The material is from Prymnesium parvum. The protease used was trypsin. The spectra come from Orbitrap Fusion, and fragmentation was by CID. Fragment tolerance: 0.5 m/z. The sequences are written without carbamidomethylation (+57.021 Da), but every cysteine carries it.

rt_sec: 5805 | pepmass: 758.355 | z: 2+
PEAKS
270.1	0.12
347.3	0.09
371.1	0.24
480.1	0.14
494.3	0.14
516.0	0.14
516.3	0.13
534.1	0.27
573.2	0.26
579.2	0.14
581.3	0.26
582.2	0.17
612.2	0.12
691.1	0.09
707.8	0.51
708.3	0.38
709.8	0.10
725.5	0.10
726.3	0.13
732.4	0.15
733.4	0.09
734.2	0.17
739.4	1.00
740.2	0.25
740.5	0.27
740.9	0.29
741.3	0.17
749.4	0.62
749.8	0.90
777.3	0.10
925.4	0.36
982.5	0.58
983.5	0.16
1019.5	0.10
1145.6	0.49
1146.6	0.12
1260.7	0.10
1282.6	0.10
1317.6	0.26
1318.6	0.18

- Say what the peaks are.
  347.3 (y3) | 494.3 (y4) | 581.3 (y5) | 739.4 (y7) | 925.4 (y8) | 982.5 (y9) | 1145.6 (y10) | 1317.6 (y12) | 707.8 (y13^2) | 371.1 (b4) | 534.1 (b5) | 777.3 (b7) | 1282.6 (b12) | 516.3 (b5-18) | 573.2 (b6-18) | 749.8 (precursor-18^2) | 983.5 (y9 M+1) | 1146.6 (y10 M+1) | 1318.6 (y12 M+1)

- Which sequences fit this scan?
  1. TPGDYGWGTSFLSK | 99%

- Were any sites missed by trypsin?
  None present.